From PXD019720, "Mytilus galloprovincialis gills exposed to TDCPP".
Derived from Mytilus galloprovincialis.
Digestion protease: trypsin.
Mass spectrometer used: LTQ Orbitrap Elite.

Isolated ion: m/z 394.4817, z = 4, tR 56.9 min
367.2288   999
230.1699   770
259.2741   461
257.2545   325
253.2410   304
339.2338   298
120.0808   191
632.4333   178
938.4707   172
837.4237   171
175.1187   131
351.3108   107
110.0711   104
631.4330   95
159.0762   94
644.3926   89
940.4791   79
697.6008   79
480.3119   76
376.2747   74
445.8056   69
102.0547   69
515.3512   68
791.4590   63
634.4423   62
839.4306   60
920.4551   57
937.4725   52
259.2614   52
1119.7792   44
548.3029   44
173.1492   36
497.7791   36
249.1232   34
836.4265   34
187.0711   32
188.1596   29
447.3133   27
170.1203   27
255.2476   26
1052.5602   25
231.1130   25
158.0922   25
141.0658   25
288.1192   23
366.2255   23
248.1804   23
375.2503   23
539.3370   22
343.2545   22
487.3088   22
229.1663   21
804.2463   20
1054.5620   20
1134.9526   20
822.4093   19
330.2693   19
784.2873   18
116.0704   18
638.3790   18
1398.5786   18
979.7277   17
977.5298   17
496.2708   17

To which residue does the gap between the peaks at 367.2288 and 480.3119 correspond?
The residue matching the gap of 113.0831 is leucine or isoleucine (L/I), residue mass 113.0841.

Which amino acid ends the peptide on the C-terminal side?
Arginine, i.e. R.

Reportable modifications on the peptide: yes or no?
Yes, list a TMT 6/10/11-plex tag on the N-terminus and a TMT 6/10/11-plex tag on K8.

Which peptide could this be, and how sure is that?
{"[TMT6plex]-HLTGEFEK[TMT6plex]R": "very high"}

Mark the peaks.
b1 367.2288; intact tag 230.1699; a1 339.2338; imm(F) 120.0808; y1 175.1187; imm(H) 110.0711; y3-NH3 644.3926; b2 480.3119; imm(E) 102.0547; y2-NH3 515.3512; y4-NH3 791.4590; y7^2 548.3029; y6^2 497.7791; y1-NH3 158.0922; int(TGE) 288.1192; b4 638.3790; y6-NH3 977.5298

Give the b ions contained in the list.
b1, b2 and b4.